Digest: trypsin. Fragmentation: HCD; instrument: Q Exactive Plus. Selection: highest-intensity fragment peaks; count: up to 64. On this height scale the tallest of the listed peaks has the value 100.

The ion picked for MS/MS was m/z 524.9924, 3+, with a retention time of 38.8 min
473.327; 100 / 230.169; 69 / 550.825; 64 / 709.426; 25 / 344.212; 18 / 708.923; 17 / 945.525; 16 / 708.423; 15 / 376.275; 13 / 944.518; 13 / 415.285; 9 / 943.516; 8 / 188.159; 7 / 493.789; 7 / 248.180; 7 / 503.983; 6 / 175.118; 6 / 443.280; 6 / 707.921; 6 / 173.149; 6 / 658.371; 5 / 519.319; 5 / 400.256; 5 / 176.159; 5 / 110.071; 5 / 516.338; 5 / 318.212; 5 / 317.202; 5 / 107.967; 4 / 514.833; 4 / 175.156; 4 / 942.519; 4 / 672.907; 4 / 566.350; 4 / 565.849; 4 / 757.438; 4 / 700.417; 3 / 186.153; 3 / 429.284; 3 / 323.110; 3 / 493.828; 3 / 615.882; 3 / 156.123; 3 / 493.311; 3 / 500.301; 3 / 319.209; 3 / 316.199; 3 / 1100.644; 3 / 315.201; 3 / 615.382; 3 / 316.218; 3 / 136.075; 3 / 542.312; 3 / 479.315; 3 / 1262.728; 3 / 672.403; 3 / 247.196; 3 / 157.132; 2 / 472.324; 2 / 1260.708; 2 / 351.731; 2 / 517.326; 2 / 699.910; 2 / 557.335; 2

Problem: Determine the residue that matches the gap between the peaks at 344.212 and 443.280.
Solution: The match is valine (V): gap 99.068, residue mass 99.068.

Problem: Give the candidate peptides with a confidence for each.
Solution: [+229.1629]-NVGK[+229.1629]QDPK[+229.1629], probability 0.99

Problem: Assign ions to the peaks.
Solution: 473.327: y2, 230.169: whole tag, 550.825: b6++, 344.212: b1, 376.275: y1, 415.285: a2, 443.280: b2, 658.371: int(GK[+229.1629]QD), 519.319: p-NH3+++, 566.350: y6++ 13C, 565.849: y6++, 429.284: b4++, 615.882: y7++ 13C, 493.311: b5++, 500.301: b3, 1100.644: b6, 615.382: y7++, 316.218: a1, 542.312: b6-NH3++, 557.335: y6-NH3++

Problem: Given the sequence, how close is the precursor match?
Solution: Compared with the calculated m/z (524.9941), the error amounts to -3.2 ppm.

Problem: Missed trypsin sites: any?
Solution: Number missed: 1, directly after K4.